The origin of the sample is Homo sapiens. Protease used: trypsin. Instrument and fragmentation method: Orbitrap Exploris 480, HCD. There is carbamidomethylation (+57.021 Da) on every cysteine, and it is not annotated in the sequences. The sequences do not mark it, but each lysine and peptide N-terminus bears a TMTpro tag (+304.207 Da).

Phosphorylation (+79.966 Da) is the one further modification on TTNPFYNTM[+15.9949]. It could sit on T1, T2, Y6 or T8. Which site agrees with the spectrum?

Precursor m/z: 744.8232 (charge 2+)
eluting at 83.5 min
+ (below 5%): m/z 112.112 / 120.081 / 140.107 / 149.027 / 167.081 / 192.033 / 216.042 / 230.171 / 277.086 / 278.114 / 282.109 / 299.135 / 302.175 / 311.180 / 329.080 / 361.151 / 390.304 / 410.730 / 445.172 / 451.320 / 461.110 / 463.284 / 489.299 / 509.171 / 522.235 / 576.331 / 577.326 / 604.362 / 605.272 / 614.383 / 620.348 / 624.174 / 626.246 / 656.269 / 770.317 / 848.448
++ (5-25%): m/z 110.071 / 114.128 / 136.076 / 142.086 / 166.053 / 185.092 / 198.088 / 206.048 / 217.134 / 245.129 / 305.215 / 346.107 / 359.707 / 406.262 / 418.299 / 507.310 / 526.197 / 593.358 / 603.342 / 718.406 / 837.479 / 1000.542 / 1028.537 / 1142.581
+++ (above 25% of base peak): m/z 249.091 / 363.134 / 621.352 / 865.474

The site turns out to be T8: TTNPFYNT[+79.9663]M[+15.9949]. The fragment evidence, y3 at 461.110, b6 at 1028.537 and b7 at 1142.581, agrees with T8 but not with Y6. For b3 at 621.352, b5 at 865.474 and b6 at 1028.537, T8 gives a match and placement on T2 gives none. Localization to T8 is in line with b3 at 621.352, b5 at 865.474 and b6 at 1028.537; localization to T1 is not.

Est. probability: 99%
Peak annotations:
mz,ion
120.081,F immonium
136.076,Y immonium
166.053,y1
217.134,internal PF-CO
245.129,internal PF
249.091,y2-H3PO4
278.114,internal YN
305.215,cleaved tag
363.134,y3-H3PO4
406.262,b1
461.110,y3
489.299,b2-H2O
507.310,b2
522.235,internal NPFY
526.197,y4-H3PO4
593.358,a3
603.342,b3-H2O
621.352,b3
624.174,y4
718.406,b4
770.317,y6-H3PO4
837.479,a5
848.448,b5-NH3
865.474,b5
1000.542,a6
1028.537,b6
1142.581,b7